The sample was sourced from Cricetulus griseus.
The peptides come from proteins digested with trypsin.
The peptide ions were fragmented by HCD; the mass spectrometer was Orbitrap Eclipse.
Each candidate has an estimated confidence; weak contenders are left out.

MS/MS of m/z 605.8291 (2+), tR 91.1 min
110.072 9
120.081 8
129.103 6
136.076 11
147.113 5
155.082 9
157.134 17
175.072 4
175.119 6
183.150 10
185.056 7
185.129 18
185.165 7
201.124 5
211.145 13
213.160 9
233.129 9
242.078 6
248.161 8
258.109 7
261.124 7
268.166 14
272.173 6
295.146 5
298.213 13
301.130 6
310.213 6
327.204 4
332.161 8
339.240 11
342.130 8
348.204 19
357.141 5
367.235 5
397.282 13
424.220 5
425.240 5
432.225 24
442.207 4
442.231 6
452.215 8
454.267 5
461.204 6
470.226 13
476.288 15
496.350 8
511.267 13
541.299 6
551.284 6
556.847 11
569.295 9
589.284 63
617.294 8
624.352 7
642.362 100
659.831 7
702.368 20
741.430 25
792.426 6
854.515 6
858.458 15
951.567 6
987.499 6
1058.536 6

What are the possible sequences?
DSGPLVPLHYL (near certain, 99%)

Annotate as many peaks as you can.
432.225 y3 | 642.362 y5 | 741.430 y6 | 854.515 y7 | 951.567 y8 | 476.288 y8²⁺ | 357.141 b4 | 470.226 b5 | 569.295 b6 | 185.056 b2-H2O | 242.078 b3-H2O | 452.215 b5-H2O | 551.284 b6-H2O | 175.072 a2 | 442.231 a5 | 541.299 a6 | 268.166 internal-GPL | 310.213 internal-PLV | 348.204 internal-PLH | 367.235 internal-GPLV | 511.267 internal-PLHY | 110.072 imm H | 136.076 imm Y

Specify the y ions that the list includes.
y3, y5, y6, y7 and y8.

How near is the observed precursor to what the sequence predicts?
Against the calculated m/z of 605.8270, the error is +3.5 ppm.